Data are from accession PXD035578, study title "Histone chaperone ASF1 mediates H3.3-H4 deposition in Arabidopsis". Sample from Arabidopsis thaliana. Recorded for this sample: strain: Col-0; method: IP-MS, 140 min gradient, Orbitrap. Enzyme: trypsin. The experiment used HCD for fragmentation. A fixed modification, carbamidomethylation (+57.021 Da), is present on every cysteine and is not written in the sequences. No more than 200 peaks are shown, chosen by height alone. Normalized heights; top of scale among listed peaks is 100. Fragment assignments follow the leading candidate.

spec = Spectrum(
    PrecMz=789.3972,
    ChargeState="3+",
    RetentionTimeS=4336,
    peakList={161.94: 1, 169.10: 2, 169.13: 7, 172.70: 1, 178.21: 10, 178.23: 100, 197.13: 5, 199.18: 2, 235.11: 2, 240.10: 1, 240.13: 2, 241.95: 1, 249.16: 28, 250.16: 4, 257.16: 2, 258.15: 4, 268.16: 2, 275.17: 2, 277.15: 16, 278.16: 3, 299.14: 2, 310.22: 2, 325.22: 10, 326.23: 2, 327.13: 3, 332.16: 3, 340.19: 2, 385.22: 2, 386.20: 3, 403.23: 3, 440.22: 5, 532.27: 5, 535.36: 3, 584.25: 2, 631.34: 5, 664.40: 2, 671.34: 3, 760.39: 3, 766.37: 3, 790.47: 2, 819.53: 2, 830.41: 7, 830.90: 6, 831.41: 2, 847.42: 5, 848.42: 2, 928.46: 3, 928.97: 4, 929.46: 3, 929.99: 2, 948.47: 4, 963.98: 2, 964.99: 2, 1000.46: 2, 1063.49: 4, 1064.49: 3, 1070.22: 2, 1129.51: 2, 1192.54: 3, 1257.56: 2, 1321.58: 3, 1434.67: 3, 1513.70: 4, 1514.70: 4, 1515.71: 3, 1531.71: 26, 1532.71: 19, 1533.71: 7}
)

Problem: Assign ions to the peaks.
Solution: 275.17 [y2 +QK], 403.23 [y3 +Q], 532.27 [y4 +E], 631.34 [y5 +V], 760.39 [y6 +E], 847.42 [y7 +S], 948.47 [y8 +T], 1063.49 [y9 +D], 1192.54 [y10 +E], 1321.58 [y11 +E], 1434.67 [y12 +L], 1531.71 [y13 +P], 766.37 [y13 2+], 830.41 [y14 2+ +K], 928.46 [y16 2+ +PV], 963.98 [y17 2+ +A], 277.15 [b2 +IY], 440.22 [b3 +Y], 257.16 [y2-H2O], 258.15 [y2-NH3], 385.22 [y3-H2O], 386.20 [y3-NH3], 1513.70 [y13-H2O], 249.16 [a2], 169.10 [internal-AP], 169.13 [internal-PV-CO], 197.13 [internal-PV], 235.11 [internal-YA], 268.16 [internal-APV], 299.14 [internal-YY-CO], 325.22 [internal-PVK], 327.13 [internal-YY], 332.16 [internal-YAP], 340.19 [internal-PLE], 664.40 [internal-PVKPLE], 250.16 [a2 13C], 278.16 [b2 13C], 830.90 [y14 2+ 13C], 831.41 [y14 2+ 13C2], 848.42 [y7 13C], 928.97 [y16 2+ 13C], 929.46 [y16 2+ 13C2], 1064.49 [y9 13C], 1514.70 [y13-H2O 13C], 1515.71 [y13-H2O 13C2], 1532.71 [y13 13C], 1533.71 [y13 13C2]

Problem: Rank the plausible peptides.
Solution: IYYAPVKPLEEDTSEVEQQK (0.99)

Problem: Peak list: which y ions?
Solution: y2, y3, y4, y5, y6, y7, y8, y9, y10, y11, y12, y13, y14, y16 and y17.

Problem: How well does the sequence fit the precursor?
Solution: That is an error of +0.4 ppm, since the calculated m/z is 789.3969.

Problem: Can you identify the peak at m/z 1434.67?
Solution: The ion y12 gives the peak at m/z 1434.67; it corresponds to the last 12 residues (LEEDTSEVEQQK), charge 1+.